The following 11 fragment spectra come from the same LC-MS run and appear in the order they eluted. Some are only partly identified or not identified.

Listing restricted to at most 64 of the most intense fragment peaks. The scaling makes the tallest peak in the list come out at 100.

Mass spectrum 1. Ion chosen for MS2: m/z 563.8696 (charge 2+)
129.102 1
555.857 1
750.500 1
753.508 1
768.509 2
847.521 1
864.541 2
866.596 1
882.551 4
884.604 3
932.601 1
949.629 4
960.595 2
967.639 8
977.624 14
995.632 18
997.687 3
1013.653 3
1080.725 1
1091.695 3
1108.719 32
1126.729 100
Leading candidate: ELKRKLNIL
Est. probability: 99%
Other possibilities: none in contention
Formula: C51H95N15O13
Precursor error: +1.1 ppm
Bonds covered: 5 of 8
Source protein: Zinc finger CCHC domain-containing protein 8 (ZCCHC8, Q6NZY4)
Protein positions: 69-77
Residues the ladder does not order: K3-L6
Fragment matches: [(1126.729, "prec"), (995.632, "b8"), (977.624, "b8-H2O"), (967.639, "a8"), (882.551, "b7"), (997.687, "y8"), (884.604, "y7"), (864.541, "b7-H2O"), (768.509, "b6"), (750.500, "b6-H2O")]

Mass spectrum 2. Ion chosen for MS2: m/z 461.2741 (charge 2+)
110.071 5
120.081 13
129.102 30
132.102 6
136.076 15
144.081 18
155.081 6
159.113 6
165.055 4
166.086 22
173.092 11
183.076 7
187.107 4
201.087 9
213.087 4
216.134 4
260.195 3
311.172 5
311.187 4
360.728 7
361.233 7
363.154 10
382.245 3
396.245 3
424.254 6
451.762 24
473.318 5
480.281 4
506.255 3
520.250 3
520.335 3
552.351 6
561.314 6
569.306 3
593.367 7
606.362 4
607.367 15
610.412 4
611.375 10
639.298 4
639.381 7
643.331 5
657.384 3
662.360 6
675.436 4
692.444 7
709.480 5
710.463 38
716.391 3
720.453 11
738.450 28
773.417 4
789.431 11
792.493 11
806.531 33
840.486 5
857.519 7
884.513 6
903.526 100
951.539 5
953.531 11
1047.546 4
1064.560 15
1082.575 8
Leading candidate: EAKLKSVF
Est. probability: 99%
Other possibilities: none in contention
Formula: C43H72N10O12
Precursor error: +0.6 ppm
Bonds covered: 6 of 7
Source protein: GrpE protein homolog 2, mitochondrial (GRPEL2, Q8TAA5)
Protein positions: 151-158
Residues the ladder does not order: K5-S6
Fragment matches: [(738.450, "b7-H2O"), (166.086, "y1"), (120.081, "imm(F)"), (173.092, "a2"), (792.493, "y7"), (201.087, "b2"), (593.367, "y5"), (183.076, "b2-H2O"), (639.381, "b6-H2O"), (361.233, "y6 2+"), (424.254, "b4-H2O"), (552.351, "b5-H2O"), (311.172, "b3-H2O"), (480.281, "y4"), (657.384, "b6")]

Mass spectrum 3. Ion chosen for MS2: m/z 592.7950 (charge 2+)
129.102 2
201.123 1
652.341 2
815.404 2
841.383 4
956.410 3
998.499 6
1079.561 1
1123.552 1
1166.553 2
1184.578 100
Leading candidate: unidentified

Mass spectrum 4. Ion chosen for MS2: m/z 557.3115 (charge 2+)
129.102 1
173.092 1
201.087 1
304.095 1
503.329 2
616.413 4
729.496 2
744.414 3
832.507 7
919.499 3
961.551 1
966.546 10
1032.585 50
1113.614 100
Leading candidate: unassigned

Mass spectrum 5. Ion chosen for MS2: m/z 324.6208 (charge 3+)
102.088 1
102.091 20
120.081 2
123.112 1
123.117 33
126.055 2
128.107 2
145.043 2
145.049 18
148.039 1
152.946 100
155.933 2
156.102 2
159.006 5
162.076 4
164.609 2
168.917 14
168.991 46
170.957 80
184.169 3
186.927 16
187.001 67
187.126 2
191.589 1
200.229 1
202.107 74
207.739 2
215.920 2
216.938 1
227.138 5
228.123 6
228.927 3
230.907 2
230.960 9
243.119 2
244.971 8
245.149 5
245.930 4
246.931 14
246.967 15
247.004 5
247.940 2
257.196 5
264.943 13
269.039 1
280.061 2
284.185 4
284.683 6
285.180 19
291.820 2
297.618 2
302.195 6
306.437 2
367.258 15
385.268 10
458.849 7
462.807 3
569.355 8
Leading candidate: none found

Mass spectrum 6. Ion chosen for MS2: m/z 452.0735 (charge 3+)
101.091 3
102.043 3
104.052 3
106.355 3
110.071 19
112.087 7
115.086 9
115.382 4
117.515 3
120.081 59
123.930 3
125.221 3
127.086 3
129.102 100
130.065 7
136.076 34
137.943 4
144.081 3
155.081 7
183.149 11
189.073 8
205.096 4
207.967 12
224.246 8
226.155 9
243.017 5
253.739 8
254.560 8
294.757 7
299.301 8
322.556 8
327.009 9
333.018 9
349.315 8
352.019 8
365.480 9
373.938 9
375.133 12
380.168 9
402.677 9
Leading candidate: not identified

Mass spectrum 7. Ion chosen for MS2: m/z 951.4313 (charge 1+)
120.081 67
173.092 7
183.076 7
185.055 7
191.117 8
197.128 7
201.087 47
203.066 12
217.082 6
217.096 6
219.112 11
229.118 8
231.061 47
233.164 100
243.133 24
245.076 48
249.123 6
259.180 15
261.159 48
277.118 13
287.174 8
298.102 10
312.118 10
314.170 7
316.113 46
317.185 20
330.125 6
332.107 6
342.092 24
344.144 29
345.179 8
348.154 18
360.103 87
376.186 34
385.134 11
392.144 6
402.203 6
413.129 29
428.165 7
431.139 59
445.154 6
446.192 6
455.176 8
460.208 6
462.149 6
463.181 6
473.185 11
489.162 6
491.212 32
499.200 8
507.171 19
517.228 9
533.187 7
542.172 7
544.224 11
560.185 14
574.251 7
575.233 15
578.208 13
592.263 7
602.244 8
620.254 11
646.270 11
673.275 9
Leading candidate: FLDDEAEL
Est. probability: 80%
Other possibilities: DEDAELIF, 10%
The evidence is split between these peptides.
Fragment matches (best match): [(233.164, "a2"), (360.103, "int. DDE"), (120.081, "imm(F)"), (431.139, "int. DDEA"), (261.159, "b2"), (316.113, "int. DEA"), (376.186, "b3"), (491.212, "b4"), (344.144, "int. LDD"), (243.133, "y2-H2O"), (342.092, "int. DDE-H2O"), (473.185, "int. LDDE"), (620.254, "b5"), (298.102, "int. DEA-H2O"), (673.275, "b6-H2O"), (602.244, "b5-H2O"), (592.263, "a5"), (314.170, "y3-H2O"), (445.154, "int. DEAE")]

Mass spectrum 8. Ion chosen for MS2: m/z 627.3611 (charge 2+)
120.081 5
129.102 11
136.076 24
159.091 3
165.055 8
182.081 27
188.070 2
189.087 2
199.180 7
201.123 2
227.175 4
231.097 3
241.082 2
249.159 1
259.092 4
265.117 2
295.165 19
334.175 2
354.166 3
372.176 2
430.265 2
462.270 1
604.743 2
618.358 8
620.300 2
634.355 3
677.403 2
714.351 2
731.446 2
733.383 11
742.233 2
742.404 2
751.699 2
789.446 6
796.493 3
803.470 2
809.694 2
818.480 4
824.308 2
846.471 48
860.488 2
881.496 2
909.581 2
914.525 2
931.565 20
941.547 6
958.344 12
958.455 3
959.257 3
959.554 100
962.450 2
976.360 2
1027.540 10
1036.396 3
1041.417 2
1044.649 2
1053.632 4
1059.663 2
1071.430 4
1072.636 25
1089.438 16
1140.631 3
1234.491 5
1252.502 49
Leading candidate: LLDKGVYGLLY
Est. probability: 95%
Other possibilities: none in contention
Formula: C61H96N12O16
Precursor error: +0.7 ppm
Bonds covered: 6 of 10
Source protein: Mucosa-associated lymphoid tissue lymphoma translocation protein 1 (MALT1, Q9UDY8)
Protein positions: 401-411
Residues the ladder does not order: D3-Y7
Fragment matches: [(959.554, "b9"), (846.471, "b8"), (182.081, "y1"), (1072.636, "b10"), (136.076, "imm(Y)"), (931.565, "a9"), (295.165, "y2"), (1027.540, "y9"), (618.358, "prec-H2O 2+"), (199.180, "a2"), (789.446, "b7"), (941.547, "b9-H2O"), (227.175, "b2"), (818.480, "a8"), (1140.631, "y10"), (1044.649, "a10"), (334.175, "int. YGL")]

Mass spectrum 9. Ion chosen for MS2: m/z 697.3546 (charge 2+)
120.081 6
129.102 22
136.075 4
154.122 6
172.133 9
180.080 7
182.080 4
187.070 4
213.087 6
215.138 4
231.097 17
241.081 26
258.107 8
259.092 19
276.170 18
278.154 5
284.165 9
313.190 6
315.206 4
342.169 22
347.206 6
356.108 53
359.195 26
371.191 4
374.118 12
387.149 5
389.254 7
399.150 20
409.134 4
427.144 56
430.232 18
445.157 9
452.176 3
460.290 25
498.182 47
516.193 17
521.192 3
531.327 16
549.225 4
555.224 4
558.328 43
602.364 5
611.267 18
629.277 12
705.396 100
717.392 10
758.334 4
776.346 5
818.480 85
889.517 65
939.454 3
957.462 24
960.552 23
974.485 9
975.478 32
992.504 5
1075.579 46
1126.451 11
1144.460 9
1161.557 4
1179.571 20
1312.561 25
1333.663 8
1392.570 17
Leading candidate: unassigned

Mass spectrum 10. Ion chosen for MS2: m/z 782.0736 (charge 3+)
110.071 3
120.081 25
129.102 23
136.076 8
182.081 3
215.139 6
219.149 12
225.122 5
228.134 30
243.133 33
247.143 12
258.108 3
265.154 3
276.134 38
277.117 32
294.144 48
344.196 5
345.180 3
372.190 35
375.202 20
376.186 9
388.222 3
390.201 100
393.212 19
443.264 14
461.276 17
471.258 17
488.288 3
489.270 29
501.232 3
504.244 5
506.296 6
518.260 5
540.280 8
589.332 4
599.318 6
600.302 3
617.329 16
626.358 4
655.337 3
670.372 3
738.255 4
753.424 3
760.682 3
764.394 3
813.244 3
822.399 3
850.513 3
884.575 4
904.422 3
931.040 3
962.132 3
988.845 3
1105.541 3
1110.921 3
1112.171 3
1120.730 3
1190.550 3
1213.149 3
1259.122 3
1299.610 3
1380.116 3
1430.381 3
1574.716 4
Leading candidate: no reliable match

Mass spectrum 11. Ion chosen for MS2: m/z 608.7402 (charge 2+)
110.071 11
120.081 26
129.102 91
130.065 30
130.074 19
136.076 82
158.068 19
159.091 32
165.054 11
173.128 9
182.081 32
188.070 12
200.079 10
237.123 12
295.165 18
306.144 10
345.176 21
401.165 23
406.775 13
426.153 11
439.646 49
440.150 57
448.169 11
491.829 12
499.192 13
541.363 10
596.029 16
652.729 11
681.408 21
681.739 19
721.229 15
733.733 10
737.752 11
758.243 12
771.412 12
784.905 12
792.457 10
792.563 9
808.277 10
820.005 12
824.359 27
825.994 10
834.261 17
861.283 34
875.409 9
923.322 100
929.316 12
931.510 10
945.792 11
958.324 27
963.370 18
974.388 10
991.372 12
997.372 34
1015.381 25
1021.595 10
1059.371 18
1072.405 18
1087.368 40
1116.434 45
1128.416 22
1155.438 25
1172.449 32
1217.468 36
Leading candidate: none found

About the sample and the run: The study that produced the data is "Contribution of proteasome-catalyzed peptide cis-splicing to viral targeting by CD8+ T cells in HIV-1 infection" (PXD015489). The origin of the sample is Homo sapiens. Sample conditions: strain: C8166; material: T cell line cells; treatment: uninfected; extract: HLA class I-bound peptides (W6/32 immunoprecipitation). No enzymatic digestion preceded the measurement of these peptides. MS/MS acquired on Orbitrap Fusion Lumos.